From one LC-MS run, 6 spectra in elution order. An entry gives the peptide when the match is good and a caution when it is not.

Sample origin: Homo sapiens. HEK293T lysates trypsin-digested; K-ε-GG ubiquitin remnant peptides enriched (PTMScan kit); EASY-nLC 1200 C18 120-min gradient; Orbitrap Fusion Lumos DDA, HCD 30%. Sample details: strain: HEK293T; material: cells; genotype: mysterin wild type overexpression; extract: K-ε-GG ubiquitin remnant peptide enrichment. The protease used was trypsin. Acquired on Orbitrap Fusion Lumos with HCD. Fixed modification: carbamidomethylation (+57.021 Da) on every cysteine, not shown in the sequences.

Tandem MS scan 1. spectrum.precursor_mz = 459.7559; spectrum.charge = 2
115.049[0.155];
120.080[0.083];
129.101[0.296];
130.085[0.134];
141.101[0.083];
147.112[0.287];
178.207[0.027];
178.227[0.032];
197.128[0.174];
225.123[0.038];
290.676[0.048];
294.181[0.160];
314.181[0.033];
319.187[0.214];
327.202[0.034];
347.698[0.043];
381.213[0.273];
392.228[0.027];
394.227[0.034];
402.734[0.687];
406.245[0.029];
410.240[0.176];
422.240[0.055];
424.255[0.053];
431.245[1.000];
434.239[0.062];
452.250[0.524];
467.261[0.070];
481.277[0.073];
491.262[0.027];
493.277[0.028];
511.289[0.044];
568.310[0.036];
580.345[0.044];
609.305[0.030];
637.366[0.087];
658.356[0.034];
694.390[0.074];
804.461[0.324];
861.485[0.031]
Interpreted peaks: {"y1": 147.112, "y2": 294.181, "y3": 381.213, "y4": 452.250, "y5": 694.390, "y5^2": 347.698, "b2": 225.123, "b3": 467.261, "y1-H2O": 129.101, "y1-NH3": 130.085, "y4-H2O": 434.239, "a2": 197.128, "imm(F)": 120.080}
Suggested sequence: [-17.0265]-QIK[+114.0429]ASFK [fairly confident, 90%]

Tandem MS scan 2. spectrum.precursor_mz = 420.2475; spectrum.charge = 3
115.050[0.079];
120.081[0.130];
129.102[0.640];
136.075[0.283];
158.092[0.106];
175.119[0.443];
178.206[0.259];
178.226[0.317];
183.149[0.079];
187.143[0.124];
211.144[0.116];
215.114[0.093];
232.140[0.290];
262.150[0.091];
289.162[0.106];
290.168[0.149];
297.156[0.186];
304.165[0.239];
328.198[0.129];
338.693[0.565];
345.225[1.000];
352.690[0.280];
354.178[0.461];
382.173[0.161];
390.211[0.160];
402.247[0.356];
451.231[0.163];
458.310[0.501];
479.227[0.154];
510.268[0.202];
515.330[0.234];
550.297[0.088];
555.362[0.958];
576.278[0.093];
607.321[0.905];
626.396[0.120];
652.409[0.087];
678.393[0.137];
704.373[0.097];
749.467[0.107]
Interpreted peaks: {"y1": 175.119, "y2": 232.140, "y3": 345.225, "y4": 458.310, "y5": 515.330, "y1-NH3": 158.092, "y2-NH3": 215.114, "y3-NH3": 328.198, "imm(Y)": 136.075}
Suggested sequence: YIQK[+114.0429]PGLLGR [fairly confident, 90%]

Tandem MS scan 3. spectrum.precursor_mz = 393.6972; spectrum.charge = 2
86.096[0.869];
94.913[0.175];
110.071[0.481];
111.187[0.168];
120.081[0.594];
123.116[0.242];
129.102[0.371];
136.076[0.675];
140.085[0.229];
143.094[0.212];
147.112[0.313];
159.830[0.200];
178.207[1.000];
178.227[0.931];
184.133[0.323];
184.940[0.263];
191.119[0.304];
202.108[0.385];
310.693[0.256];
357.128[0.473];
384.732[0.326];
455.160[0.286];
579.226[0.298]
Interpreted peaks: nothing assigned
Suggested sequence: none found

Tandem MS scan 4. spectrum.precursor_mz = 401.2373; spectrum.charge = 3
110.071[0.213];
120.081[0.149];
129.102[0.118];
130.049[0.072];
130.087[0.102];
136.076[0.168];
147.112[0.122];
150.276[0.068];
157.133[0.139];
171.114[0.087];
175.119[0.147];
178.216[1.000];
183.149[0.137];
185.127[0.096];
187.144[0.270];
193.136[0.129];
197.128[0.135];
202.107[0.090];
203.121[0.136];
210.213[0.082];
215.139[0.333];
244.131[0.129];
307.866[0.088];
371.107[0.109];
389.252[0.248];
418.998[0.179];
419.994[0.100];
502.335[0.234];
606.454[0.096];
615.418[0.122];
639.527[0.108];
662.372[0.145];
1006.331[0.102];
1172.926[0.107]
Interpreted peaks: {"y1": 147.112, "y2": 389.252, "y3": 502.335, "y4": 662.372, "y1-H2O": 129.102, "y1-NH3": 130.087, "a2": 215.139}
Suggested sequence: ELLALCLK[+114.0429]K [fairly confident, 85%]

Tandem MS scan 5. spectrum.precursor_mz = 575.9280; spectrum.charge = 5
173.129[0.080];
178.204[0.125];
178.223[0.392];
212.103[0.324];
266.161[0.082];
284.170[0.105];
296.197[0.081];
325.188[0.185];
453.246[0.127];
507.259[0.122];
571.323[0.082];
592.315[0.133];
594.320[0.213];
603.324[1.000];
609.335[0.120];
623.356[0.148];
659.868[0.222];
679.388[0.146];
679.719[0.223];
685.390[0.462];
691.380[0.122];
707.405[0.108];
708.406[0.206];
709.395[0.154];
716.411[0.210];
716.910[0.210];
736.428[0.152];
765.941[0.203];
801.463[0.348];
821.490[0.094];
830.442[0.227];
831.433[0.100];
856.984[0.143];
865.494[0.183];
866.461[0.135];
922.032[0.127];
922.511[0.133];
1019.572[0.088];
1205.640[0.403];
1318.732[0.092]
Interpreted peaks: nothing assigned
Suggested sequence: unknown

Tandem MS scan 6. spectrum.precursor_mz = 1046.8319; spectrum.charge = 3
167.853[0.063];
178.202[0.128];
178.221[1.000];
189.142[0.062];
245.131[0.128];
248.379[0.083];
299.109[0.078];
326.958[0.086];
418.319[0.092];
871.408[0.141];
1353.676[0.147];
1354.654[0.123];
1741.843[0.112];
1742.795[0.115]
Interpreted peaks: {"y14": 1741.843, "y14^2": 871.408, "b2": 245.131}
Suggested sequence: LMFEYQTLLEEPQYGENMEIYAGK[+114.0429]K [tentative, 50%] / LMFEYQTLLEEPQYGENMEIYAGKK[+114.0429] [doubtful, 10%]
The site of the modification is ambiguous.